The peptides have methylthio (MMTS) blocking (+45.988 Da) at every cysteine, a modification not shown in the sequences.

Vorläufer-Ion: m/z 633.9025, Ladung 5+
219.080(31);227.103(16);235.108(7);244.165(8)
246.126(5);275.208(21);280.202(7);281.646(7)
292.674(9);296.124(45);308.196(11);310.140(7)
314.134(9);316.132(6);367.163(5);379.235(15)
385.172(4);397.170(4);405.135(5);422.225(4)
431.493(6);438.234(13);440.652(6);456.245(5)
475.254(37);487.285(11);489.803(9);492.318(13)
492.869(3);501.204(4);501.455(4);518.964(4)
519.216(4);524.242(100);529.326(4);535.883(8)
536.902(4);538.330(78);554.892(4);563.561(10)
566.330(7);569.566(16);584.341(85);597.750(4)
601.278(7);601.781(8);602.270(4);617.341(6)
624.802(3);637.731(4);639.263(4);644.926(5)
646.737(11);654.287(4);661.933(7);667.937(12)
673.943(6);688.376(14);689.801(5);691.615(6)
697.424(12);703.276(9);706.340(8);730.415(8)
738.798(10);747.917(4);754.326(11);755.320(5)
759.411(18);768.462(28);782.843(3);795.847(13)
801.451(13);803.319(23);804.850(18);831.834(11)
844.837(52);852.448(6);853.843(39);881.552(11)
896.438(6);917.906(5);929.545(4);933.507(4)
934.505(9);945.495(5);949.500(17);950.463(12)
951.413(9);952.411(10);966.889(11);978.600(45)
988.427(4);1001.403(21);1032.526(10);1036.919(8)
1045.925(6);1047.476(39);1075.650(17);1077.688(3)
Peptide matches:
1. RQHS[Phospho]ACASTSHIAETPESAPPIALPPDKK (0.95)
Molecular formula: C131H214N39O46PS2
Theoretical neutral mass: 3164.4784 Da
Precursor mass error: -0.7 ppm
Share of listed intensity explained: 59%
Backbone bonds with an ion: 18 of 28
Protein's organism: Homo sapiens
Measured neutral mass: 3164.476 Da
Order not shown by the fragments: R1-H3, S4-C6, S8-H11, P16-E17, P26-D27
Fragment matches: y_5 584.341, y_10²⁺ 538.330, b_15-H2O²⁺ 844.837, int. PES-H2O 296.124, y_9 978.600, b_15²⁺ 853.843, y_7 768.462, b_14²⁺ 803.319, b_18-H2O²⁺ 1001.403, y_2 275.208, b_15-H3PO4²⁺ 804.850, y_10 1075.650, b_15³⁺ 569.566, int. PE 227.103, int. APPI 379.235, int. PPDK 438.234, int. PPIAL 492.318, y_6 697.424, b_17²⁺ 966.889, b_14-H3PO4²⁺ 754.326, int. PPI 308.196, y_4 487.285, y_8 881.552, b_11²⁺ 646.737, b_13²⁺ 738.798, b_12²⁺ 703.276, y_5²⁺ 292.674, int. PES 314.134, y_9²⁺ 489.803, b_14³⁺ 535.883, y_14²⁺ 730.415, b_19-H2O²⁺ 1036.919, b_5-H3PO4²⁺ 281.646, y_5-H2O 566.330, int. PPD 310.140, b_11³⁺ 431.493, b_19²⁺ 1045.925, b_7²⁺ 440.652, b_18³⁺ 673.943, b_6²⁺ 405.135, b_17-H3PO4²⁺ 917.906, b_4-H3PO4²⁺ 246.126, b_17³⁺ 644.926, b_11-H3PO4²⁺ 597.750, int. PESA 385.172, b_12-H3PO4²⁺ 654.287, b_11-H2O²⁺ 637.731, b_3 422.225, y_10-H2O²⁺ 529.326, b_13³⁺ 492.869

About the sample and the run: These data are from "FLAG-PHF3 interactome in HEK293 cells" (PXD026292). Origin (species): Homo sapiens. The study identifies PHF3 as a reader of the phosphorylated RNA polymerase II C-terminal domain and a regulator of transcription and mRNA stability. This dataset maps the PHF3 interactome: FLAG-tagged PHF3 was transiently expressed in HEK293T cells and immunoprecipitated with anti-FLAG beads, with empty-vector immunoprecipitations as controls, across several independent experiments. Conditions of this sample: strain: HEK293T; material: cells (anti-FLAG immunoprecipitate); time: 48 h after transfection. The proteins were cleaved with trypsin. MS2 spectra: HCD, acquired on Q Exactive.